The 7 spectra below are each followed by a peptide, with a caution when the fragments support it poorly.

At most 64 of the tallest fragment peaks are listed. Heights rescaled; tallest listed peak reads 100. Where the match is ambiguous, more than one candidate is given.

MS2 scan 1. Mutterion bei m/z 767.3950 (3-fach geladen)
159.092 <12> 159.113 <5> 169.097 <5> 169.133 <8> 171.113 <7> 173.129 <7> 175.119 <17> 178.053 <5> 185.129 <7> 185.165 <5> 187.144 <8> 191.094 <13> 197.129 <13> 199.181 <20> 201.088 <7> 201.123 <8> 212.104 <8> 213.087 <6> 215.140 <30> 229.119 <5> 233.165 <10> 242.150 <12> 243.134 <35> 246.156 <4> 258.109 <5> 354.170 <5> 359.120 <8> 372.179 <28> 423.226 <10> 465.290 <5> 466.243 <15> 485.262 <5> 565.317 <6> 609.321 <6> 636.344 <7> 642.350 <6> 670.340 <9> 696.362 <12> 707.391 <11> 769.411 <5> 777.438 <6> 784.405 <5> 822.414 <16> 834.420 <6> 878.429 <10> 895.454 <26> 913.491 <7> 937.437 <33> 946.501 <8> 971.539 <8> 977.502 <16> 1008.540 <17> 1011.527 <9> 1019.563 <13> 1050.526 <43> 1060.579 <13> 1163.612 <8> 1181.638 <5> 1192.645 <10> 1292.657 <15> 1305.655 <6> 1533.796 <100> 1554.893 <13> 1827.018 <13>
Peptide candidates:
- EVAAEAGATVNQVVLAWLMDGR | 0.60
- none of these | 0.40
Ion assignments:
- 175.119: y1
- 1060.579: y9
- 229.119: b2
- 201.123: a2
- 159.092: Imm-W

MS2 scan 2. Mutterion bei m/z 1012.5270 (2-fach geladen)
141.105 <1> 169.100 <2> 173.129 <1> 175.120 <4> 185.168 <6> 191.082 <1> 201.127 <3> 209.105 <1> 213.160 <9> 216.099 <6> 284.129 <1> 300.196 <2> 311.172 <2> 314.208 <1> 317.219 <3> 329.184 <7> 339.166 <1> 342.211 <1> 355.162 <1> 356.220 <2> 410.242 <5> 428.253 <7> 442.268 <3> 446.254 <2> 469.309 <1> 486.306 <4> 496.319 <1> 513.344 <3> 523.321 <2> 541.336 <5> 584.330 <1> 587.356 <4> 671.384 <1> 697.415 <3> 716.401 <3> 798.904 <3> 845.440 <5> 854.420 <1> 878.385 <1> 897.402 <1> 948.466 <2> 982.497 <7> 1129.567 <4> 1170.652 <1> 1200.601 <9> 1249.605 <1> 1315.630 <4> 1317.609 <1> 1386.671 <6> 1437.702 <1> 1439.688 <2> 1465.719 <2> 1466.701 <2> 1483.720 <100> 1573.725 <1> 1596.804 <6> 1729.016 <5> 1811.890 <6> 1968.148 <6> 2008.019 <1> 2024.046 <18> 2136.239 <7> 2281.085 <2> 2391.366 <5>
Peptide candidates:
- VLSQLPADAFHEETPTLR | 0.99
Elemental formula: C90H142N24O29
From protein: SPFH domain / Band 7 family protein (SRIMR7_26010, A0ABY3Z5P4)
Order not shown by the fragments: V1-L2, P15-L17
Ion assignments:
- 175.120: y1
- 486.306: y4
- 587.356: y5
- 716.401: y6
- 845.440: y7
- 982.497: y8
- 1129.567: y9
- 1200.601: y10
- 1315.630: y11
- 1386.671: y12
- 1483.720: y13
- 1596.804: y14
- 798.904: y14(2+)
- 1811.890: y16
- 213.160: b2
- 300.196: b3
- 428.253: b4
- 541.336: b5
- 1437.702: b13
- 1465.719: y13-H2O
- 1466.701: y13-NH3
- 854.420: y15-NH3(2+)
- 410.242: b4-H2O
- 523.321: b5-H2O
- 185.168: a2
- 513.344: a5
- 2024.046: precursor
- 216.099: int. SQ
- 311.172: int. LSQ-H2O
- 329.184: int. LSQ
- 355.162: int. PADA
- 442.268: int. LSQL

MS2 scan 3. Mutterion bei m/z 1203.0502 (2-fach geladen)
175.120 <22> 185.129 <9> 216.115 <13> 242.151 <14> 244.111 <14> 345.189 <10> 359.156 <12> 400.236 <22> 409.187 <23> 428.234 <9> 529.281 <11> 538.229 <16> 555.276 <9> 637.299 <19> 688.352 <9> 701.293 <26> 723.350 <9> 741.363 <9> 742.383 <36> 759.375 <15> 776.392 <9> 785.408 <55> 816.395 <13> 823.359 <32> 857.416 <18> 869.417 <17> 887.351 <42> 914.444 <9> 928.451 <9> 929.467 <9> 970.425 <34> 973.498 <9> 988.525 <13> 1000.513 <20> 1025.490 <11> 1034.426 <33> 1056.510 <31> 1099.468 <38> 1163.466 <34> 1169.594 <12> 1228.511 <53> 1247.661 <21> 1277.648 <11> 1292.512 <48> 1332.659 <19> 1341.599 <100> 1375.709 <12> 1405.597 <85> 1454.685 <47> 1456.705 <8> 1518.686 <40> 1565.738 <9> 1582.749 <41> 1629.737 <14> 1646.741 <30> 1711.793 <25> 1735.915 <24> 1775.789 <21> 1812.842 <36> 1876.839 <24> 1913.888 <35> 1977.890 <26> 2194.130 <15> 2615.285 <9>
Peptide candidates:
- ALGWTTEQILEEFGEYESM[Oxidation]R | 0.99
Elemental formula: C106H157N25O37S
From protein: DNA-directed RNA polymerase subunit beta (rpoB, A0ABY3Z409)
Order not shown by the fragments: A1-L2, G14-E15, S18-M19
Ion assignments:
- 175.120: y1
- 409.187: y3
- 538.229: y4
- 701.293: y5
- 887.351: y7
- 1034.426: y8
- 1163.466: y9
- 1292.512: y10
- 1405.597: y11
- 1518.686: y12
- 1646.741: y13
- 1775.789: y14
- 1876.839: y15
- 1977.890: y16
- 185.129: b2
- 242.151: b3
- 428.234: b4
- 529.281: b5
- 759.375: b7
- 1000.513: b9
- 345.189: y3-CH4SO
- 637.299: y5-CH4SO
- 823.359: y7-CH4SO
- 970.425: y8-CH4SO
- 1099.468: y9-CH4SO
- 1228.511: y10-CH4SO
- 1341.599: y11-CH4SO
- 1454.685: y12-CH4SO
- 1582.749: y13-CH4SO
- 1629.737: y13-NH3
- 1711.793: y14-CH4SO
- 1812.842: y15-CH4SO
- 1913.888: y16-CH4SO
- 741.363: b7-H2O
- 869.417: b8-H2O
- 400.236: a4
- 359.156: int. TEQ

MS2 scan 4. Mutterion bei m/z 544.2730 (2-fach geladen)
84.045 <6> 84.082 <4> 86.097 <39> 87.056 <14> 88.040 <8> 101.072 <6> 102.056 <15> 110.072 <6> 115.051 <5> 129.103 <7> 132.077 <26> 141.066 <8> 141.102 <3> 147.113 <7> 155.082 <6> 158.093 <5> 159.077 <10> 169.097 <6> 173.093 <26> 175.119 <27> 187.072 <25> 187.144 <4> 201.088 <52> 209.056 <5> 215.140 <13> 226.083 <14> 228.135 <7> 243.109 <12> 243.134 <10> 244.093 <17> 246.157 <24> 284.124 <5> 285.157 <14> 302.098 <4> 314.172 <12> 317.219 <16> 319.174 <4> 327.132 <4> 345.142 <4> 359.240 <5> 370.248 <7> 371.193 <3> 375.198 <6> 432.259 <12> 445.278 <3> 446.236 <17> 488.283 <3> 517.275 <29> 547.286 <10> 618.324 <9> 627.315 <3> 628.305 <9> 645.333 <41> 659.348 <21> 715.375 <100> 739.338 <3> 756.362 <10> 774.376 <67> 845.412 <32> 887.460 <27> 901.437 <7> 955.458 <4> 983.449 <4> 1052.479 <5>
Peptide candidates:
- AELEQAAEAR | 0.99
Elemental formula: C44H74N14O18
From protein: Phosphoenolpyruvate-protein phosphotransferase (ptsI, A0ABY3ZB37)
Order not shown by the fragments: A1-E2
Ion assignments:
- 175.119: y1
- 246.157: y2
- 375.198: y3
- 446.236: y4
- 517.275: y5
- 645.333: y6
- 774.376: y7
- 887.460: y8
- 201.088: b2
- 314.172: b3
- 158.093: y1-NH3
- 628.305: y6-NH3
- 756.362: y7-H2O
- 173.093: a2
- 215.140: int. EL-CO
- 243.134: int. EL
- 371.193: int. LEQ
- 84.045: Imm-E-H2O
- 86.097: Imm-L/I
- 101.072: Imm-Q
- 102.056: Imm-E

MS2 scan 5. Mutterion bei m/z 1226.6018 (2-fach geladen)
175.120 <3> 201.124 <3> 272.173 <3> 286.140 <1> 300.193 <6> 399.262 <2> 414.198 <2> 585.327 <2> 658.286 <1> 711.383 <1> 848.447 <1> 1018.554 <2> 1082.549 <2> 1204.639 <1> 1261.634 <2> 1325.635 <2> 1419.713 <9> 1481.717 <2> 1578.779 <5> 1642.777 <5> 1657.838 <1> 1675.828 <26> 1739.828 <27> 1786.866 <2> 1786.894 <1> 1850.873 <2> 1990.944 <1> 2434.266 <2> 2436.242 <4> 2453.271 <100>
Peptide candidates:
- SLVVGEQPPGYGADAYHYILM[Oxidation]R | 0.99
Elemental formula: C111H166N28O33S
From protein: Malyl-CoA lyase (mcl1, A0ABY3Z085)
Order not shown by the fragments: S1-L2, G5-E6, P9-Y11, G12-D14, A15-Y16, Y18-M21
Ion assignments:
- 175.120: y1
- 711.383: y5
- 848.447: y6
- 1082.549: y8
- 1325.635: y11
- 1642.777: y14
- 1739.828: y15
- 201.124: b2
- 300.193: b3
- 399.262: b4
- 585.327: b6
- 1018.554: y8-CH4SO
- 1261.634: y11-CH4SO
- 1481.717: y13-CH4SO
- 1578.779: y14-CH4SO
- 1675.828: y15-CH4SO
- 1850.873: y16-NH3
- 286.140: int. VGE
- 414.198: int. VGEQ

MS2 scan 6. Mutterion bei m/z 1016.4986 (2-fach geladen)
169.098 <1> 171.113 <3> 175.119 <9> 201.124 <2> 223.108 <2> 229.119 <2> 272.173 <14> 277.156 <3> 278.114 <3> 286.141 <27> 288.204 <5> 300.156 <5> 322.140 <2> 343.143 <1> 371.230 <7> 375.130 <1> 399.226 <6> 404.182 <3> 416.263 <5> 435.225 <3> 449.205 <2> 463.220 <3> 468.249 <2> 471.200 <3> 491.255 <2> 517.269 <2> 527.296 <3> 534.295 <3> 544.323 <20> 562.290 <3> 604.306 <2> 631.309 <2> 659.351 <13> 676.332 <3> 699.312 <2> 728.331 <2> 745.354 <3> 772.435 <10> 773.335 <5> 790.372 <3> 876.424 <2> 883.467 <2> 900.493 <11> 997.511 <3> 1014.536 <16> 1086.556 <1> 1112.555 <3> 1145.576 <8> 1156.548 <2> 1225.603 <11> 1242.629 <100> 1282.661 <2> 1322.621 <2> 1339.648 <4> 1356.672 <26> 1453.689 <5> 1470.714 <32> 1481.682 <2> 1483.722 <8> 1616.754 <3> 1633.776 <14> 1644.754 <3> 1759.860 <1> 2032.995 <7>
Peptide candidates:
- VADLYNNPMNQLDQQLR | 0.99
Elemental formula: C86H138N26O29S
From protein: Major membrane protein I (mmpI3, A0ABY3YTV6)
Order not shown by the fragments: V1-A2
Ion assignments:
- 175.119: y1
- 288.204: y2
- 416.263: y3
- 544.323: y4
- 659.351: y5
- 772.435: y6
- 900.493: y7
- 1014.536: y8
- 1145.576: y9
- 1242.629: y10
- 1356.672: y11
- 1470.714: y12
- 1633.776: y13
- 171.113: b2
- 286.141: b3
- 399.226: b4
- 562.290: b5
- 676.332: b6
- 790.372: b7
- 1616.754: b14
- 527.296: y4-NH3
- 883.467: y7-NH3
- 997.511: y8-NH3
- 1225.603: y10-NH3
- 1339.648: y11-NH3
- 1453.689: y12-NH3
- 371.230: a4
- 534.295: a5
- 201.124: int. DL-CO
- 229.119: int. DL
- 277.156: int. LY
- 278.114: int. YN
- 300.156: int. ADL
- 343.143: int. NPM
- 463.220: int. ADLY
- 471.200: int. PMNQ
- 699.312: int. PMNQLD

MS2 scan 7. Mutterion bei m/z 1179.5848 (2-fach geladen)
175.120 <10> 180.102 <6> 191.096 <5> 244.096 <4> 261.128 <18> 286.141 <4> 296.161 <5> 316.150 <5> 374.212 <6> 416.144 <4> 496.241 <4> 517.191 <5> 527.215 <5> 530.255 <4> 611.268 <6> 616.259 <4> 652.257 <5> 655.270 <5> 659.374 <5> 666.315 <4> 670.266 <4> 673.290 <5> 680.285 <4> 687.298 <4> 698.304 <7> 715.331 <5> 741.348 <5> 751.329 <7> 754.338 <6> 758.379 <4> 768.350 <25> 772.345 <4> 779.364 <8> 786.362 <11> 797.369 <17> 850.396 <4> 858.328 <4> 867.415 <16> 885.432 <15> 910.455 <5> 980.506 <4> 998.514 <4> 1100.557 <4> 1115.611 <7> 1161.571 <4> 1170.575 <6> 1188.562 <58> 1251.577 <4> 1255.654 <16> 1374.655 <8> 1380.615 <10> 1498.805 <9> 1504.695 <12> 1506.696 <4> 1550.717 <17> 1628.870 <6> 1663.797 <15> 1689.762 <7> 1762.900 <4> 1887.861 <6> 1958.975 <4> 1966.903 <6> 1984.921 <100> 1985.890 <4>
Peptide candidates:
- ASPGSPVVLGIESSC[Carbamidomethyl]DETGAGLVR | 0.90
Elemental formula: C98H164N28O37S
From protein: tRNA N6-adenosine threonylcarbamoyltransferase (tsaD1, A0ABY3Z2M2)
Order not shown by the fragments: A1-S2, P3-S5, P6-V8, G10-I11, S13-V23
Ion assignments:
- 175.120: y1
- 1251.577: y12
- 1380.615: y13
- 1550.717: y15
- 1663.797: y16
- 1958.975: y19
- 1100.557: y22(2+)
- 1170.575: precursor-H2O(2+)

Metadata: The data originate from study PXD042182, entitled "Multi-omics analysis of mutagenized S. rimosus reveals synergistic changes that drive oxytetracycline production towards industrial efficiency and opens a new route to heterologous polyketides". Species: Streptomyces rimosus subsp. rimosus. Digestion enzyme: trypsin. The instrument used was Q Exactive HF. Multiply charged fragments may be listed at their singly charged m/z, since the data were charge-deconvoluted.